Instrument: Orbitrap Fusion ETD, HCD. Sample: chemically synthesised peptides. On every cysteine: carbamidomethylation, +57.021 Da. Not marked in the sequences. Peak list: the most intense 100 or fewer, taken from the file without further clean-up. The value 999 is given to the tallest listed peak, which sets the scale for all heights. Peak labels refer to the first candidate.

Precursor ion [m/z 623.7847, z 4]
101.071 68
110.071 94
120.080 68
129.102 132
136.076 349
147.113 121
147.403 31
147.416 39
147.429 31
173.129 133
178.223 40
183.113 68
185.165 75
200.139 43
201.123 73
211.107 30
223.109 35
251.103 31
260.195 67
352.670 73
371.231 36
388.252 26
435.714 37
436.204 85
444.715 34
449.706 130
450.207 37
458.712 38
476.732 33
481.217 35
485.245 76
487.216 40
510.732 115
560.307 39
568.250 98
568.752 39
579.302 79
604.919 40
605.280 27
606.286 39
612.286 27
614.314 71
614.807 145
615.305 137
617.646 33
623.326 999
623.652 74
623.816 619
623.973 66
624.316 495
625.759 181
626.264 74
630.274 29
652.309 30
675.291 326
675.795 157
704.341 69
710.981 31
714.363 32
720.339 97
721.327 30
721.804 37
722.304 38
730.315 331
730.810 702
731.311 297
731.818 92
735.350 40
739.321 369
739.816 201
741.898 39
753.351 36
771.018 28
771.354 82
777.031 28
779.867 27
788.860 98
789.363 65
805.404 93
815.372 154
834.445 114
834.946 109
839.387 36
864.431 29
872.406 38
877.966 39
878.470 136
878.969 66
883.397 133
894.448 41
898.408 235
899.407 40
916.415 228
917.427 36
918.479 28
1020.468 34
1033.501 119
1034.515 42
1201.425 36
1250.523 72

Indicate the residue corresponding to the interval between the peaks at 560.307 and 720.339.
Gap: 160.032 | Match: cysteine (C) with carbamidomethylation | Residue mass: 160.031

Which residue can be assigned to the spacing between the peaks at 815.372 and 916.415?
The gap equals 101.043 and corresponds to threonine (T), which has a residue mass of 101.048.

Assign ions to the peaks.
ion	m/z
Imm-Q	101.07
Imm-H	110.07
y1-H2O	129.10
Imm-Y	136.08
y1	147.11
int(SI-CO)	173.13
int(SI-H2O)	183.11
int(SI)	201.12
a2	223.11
b2	251.10
y2	260.20
y3-NH3	371.23
y3	388.25
b8-H2O 2+	449.71
b8-H2O 2+ isotope	450.21
b8 2+	458.71
y8 2+	510.73
y5	560.31
y9 2+	568.25
y9 2+ isotope	568.75
b5-H2O	612.29
y10 2+	625.76
y10 2+ isotope	626.26
b5	630.27
y11 2+	675.29
y11 2+ isotope	675.80
y6	720.34
y12-H2O 2+	730.32
y12-NH3 2+	730.81
y12-NH3 2+ isotope	731.31
y12-NH3 2+ 2nd isotope	731.82
y12 2+	739.32
y12 2+ isotope	739.82
y20 3+	777.03
y13-H2O 2+	779.87
y13 2+	788.86
y13 2+ isotope	789.36
b7	815.37
y14 2+	839.39
y7	883.40
b8-H2O	898.41
b8-H2O isotope	899.41
b8	916.42
b8 isotope	917.43
y8	1020.47
y10	1250.52

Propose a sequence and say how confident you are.
1) YSIHEGQTVQVDDHYCGDQLK (99%)

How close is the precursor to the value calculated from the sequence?
The deviation from the calculated m/z of 623.7841 is +0.9 ppm.

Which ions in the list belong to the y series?
y1, y2, y3, y5, y6, y7, y8, y9, y10, y11, y12, y13, y14 and y20.